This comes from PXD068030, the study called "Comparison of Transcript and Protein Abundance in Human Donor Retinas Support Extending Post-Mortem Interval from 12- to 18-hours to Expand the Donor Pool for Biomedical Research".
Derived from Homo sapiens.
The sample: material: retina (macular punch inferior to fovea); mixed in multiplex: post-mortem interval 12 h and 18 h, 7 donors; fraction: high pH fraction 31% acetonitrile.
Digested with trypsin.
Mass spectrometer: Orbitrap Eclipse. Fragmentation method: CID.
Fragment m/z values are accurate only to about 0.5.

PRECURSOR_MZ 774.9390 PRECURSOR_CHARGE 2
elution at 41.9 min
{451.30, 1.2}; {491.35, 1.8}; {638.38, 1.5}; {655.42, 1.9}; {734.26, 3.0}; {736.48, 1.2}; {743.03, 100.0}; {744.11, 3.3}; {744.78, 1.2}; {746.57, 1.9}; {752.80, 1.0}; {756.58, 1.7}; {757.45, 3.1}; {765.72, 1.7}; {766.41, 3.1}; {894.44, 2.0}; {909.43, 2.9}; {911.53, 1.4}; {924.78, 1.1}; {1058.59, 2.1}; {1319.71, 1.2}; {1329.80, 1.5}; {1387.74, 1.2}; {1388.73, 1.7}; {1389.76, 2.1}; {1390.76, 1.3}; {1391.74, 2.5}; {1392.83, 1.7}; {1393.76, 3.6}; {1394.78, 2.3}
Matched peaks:
y1 +K[TMTpro]	451.30
y3 +GM[Oxidation]	655.42
y6 +FQQ	1058.59
b2 +[TMTpro]-SV	491.35
Candidate sequences:
1) [TMTpro]-SVFQQGM[Oxidation]K[TMTpro], 85%
Modified residues: a TMTpro tag on the N-terminus, oxidation on M7 and a TMTpro tag on K8
Chemical formula: C56[13C]14H115N13[15N]4O19S
Calculated mass: 1547.8627 Da
Error: +0.5 ppm
Cleavages seen: 3 of 7
Cleavage: one end was not made by the enzyme
Order taken from the database: S1-V2, F3-Q5, G6-M7